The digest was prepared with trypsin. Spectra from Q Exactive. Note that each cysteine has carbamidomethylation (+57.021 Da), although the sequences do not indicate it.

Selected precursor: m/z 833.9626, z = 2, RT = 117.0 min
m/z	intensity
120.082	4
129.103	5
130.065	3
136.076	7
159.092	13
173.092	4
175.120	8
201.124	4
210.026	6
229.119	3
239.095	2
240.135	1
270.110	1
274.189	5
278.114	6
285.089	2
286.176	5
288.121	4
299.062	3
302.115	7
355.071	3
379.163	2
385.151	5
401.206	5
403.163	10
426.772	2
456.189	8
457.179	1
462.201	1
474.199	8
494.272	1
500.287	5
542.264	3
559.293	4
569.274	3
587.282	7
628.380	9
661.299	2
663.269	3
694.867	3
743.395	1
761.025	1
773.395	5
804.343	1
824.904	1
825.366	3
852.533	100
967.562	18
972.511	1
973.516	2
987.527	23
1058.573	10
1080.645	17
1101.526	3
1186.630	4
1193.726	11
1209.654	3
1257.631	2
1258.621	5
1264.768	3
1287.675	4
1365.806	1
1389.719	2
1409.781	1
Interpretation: WDTAIIDPPIVISAR (confidence 70%) or WDTAIIDPPLVISAR (confidence 30%)
I/L variants: identical fragment masses.
Precursor neutral mass: 1665.911 Da
Peak identities (first sequence):
159.09 → Imm-W
173.09 → int TA
175.12 → y1
201.12 → int IS
229.12 → int ID
270.11 → int DTA-H2O
286.18 → int TAI
288.12 → int DTA
302.12 → b2
385.15 → b3-H2O
401.21 → int DTAI
403.16 → b3
426.77 → y8(2+)
456.19 → b4-H2O
474.20 → b4
559.29 → a5
569.27 → b5-H2O
587.28 → b5
852.53 → y8
967.56 → y9
1080.65 → y10
1193.73 → y11
1264.77 → y12
1365.81 → y13